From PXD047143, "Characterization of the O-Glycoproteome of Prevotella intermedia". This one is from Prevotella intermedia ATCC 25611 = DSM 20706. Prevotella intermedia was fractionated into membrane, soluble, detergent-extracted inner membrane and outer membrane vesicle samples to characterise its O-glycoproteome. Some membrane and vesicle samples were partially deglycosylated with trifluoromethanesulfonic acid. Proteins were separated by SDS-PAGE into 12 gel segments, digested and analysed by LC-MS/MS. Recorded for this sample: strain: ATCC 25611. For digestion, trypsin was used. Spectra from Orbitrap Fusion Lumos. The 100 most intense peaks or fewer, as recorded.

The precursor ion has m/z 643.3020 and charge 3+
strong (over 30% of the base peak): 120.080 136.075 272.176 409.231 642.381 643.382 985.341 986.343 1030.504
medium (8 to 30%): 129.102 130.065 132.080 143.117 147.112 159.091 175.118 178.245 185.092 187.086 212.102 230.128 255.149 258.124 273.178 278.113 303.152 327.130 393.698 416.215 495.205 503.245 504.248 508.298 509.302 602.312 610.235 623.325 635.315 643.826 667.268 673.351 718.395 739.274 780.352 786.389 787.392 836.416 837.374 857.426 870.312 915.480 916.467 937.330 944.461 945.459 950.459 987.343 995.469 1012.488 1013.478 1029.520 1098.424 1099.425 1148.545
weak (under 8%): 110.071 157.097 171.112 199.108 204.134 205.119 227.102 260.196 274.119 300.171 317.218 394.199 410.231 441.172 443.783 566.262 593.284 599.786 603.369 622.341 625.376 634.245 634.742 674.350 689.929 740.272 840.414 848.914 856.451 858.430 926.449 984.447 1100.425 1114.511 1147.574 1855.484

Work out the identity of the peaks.
175.12: y1, 409.23: y3, 205.12: y3++, 508.30: y4, 623.33: y5, 786.39: y6, 393.70: y6++, 857.43: y7, 944.46: y8, 1148.55: y10, 212.10: b2, 441.17: b4, 667.27: b6, 780.35: b7, 837.37: b8, 984.45: b9, 926.45: y8-H2O, 566.26: y10-NH3++, 327.13: int. PND, 110.07: imm(H), 120.08: imm(F), 136.08: imm(Y), 394.20: y6++ 13C, 410.23: y3 13C, 509.30: y4 13C, 787.39: y6 13C, 858.43: y7 13C, 945.46: y8 13C

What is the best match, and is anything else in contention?
NPNDPELGFSAYN(+0.98)VPHR
ID confidence: 0.98
Alternative assignments: -

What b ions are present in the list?
b2, b4, b6, b7, b8 and b9.

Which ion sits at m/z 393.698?
The ion y6++ gives the peak at m/z 393.698; it corresponds to the last 6 residues (YNVPHR), charge 2+.